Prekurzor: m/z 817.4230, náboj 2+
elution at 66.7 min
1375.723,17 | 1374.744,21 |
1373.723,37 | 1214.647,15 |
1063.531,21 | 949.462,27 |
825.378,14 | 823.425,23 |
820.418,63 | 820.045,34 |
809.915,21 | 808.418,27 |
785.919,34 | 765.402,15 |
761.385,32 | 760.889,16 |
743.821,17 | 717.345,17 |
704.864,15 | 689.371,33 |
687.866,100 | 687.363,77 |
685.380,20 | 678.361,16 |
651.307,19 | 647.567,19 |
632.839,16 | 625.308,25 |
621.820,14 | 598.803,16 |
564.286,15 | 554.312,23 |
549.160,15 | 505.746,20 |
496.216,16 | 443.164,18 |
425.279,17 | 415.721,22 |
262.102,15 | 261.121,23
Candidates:
- IM[Oxidation]PTLLEGLTELC[Carbamidomethyl]K [0.80]
Precursor neutral mass: 1632.831 Da
Fragment annotation: 687.866 y12 2+ isotope; 687.363 y12 2+; 820.418 y7; 1373.723 y12; 808.418 p-H2O 2+; 949.462 y8; 554.312 PTLLE internal; 261.121 b2; 685.380 b6; 678.361 y12-H2O 2+; 760.889 y13 2+; 1214.647 b11

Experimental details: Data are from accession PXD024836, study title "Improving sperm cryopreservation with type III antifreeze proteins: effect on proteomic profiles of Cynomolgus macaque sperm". Experimental condition: organism: Macaca fascicularis; material: sperm. Digest: trypsin. The instrument in this experiment was timsTOF Pro.